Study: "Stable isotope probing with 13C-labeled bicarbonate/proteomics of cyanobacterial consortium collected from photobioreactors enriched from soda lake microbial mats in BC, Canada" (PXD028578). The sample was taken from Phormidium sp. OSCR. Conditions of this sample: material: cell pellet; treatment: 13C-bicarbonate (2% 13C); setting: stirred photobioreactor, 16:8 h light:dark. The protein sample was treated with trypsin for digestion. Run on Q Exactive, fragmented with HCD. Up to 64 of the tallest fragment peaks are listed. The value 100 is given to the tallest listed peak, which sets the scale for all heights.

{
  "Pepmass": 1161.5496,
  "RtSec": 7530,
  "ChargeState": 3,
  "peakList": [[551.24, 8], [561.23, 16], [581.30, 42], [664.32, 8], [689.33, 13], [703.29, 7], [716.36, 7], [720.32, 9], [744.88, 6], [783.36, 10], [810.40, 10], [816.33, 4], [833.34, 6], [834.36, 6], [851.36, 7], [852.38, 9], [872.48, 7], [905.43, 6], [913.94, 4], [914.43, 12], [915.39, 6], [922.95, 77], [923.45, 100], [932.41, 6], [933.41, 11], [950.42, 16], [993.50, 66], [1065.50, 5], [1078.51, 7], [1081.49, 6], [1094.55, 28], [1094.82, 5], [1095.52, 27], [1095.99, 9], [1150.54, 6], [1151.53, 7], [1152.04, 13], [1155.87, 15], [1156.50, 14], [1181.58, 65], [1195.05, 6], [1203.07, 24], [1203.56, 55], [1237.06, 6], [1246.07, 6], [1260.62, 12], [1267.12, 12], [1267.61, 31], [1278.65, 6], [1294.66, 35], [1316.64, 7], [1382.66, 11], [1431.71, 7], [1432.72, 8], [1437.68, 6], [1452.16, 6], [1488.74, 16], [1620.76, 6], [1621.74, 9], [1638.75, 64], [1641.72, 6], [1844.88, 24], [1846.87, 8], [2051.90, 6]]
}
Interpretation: TTSTSNQMVKPYQGDPQMGHLSTPISDSAFTR
ID confidence: 0.90
PTMs: none | Theoretical neutral mass: 3481.6242 Da | Explained intensity: 78% | Bond coverage: 14 of 31 | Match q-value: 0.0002 | Neutral mass: 3481.627 Da | Order not fixed by the main ion series: T1-Q7, P11-D15, P16-Q17, P24-I25, S26-D27, S28-R32
Fragment annotation: int. PQMGH at 551.24; int. PYQGD at 561.23; y5 at 581.30; int. PQMGHL at 664.32; b7-NH3 at 703.29; y13²⁺ at 716.36; b7 at 720.32; y14²⁺ at 744.88; y7 at 783.36; y15²⁺ at 810.40; b8-H2O at 833.34; b8 at 851.36; y17-H2O²⁺ at 913.94; y17²⁺ at 922.95; y17²⁺ 13C at 923.45; b9-NH3 at 933.41; b9 at 950.42; y9 at 993.50; y10 at 1094.55; b21²⁺ at 1151.53; p-NH3³⁺ at 1155.87; y11 at 1181.58; b22²⁺ at 1195.05; y22²⁺ at 1203.07; y22²⁺ 13C at 1203.56; b23-NH3²⁺ at 1237.06; y23²⁺ at 1267.12; y23²⁺ 13C at 1267.61; y12 at 1294.66; y24²⁺ at 1316.64; y13 at 1431.71; y13 13C at 1432.72; y26-NH3²⁺ at 1437.68; y14 at 1488.74; b15 at 1638.75; y17 at 1844.88; b19 at 2051.90